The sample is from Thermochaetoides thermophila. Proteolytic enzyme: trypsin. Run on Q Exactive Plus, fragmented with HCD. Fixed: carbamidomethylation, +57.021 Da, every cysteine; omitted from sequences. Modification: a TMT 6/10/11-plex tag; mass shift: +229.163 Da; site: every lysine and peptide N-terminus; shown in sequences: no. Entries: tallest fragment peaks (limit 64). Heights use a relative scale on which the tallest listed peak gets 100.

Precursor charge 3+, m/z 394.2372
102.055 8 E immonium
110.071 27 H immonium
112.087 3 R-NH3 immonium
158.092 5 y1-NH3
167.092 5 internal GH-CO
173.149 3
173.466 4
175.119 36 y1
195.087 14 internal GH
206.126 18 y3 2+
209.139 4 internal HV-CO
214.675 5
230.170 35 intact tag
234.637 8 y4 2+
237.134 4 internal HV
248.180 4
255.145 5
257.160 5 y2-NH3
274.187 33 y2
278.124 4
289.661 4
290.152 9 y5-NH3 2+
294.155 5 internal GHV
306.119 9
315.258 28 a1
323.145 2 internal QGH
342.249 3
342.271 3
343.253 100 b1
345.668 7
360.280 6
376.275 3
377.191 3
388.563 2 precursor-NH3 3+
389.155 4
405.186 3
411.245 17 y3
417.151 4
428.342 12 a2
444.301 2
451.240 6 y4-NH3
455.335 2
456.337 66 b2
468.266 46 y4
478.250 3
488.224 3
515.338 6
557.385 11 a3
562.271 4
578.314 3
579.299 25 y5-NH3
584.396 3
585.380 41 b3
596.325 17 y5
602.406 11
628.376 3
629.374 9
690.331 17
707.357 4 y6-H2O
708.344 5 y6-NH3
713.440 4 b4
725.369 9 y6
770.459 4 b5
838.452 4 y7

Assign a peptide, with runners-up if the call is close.
LIEQGHVR (secure)